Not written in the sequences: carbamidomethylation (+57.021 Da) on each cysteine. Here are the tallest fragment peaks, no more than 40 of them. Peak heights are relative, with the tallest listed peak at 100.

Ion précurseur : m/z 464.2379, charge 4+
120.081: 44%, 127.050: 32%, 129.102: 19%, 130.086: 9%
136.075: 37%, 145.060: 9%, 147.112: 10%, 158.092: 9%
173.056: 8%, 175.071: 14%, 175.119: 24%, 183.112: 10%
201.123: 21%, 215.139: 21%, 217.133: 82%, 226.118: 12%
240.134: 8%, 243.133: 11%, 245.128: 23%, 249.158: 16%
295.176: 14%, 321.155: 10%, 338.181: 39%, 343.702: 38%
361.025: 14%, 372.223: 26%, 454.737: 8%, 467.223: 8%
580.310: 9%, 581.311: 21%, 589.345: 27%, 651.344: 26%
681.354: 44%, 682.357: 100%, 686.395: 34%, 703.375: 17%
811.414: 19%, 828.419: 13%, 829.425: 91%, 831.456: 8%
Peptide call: GDLDSGLDHLKPSFPQK
Match confidence: 0.90
Alternative assignments: none
Molecular formula: C82H128N22O27 | Theoretical neutral mass: 1852.9319 Da | Precursor error: -5.1 ppm | Share of listed intensity explained: 14% | Species: Mus musculus | Residues whose order the peaks leave open: G1-D2, L3-K11, P12-F14, P15-Q16
Peak identities:
| m/z | ion |
|---|---|
| 120.081 | immonium F |
| 129.102 | y1-H2O |
| 130.086 | y1-NH3 |
| 145.060 | a2 |
| 147.112 | y1 |
| 173.056 | b2 |
| 372.223 | y3 |
| 703.375 | y6 |

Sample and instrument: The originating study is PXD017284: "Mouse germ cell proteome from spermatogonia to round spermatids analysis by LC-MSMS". The biological material was derived from Mus musculus. Sample details: material: male germ cells; fraction: fraction 3. Enzyme: trypsin. Acquired on Q Exactive HF with HCD.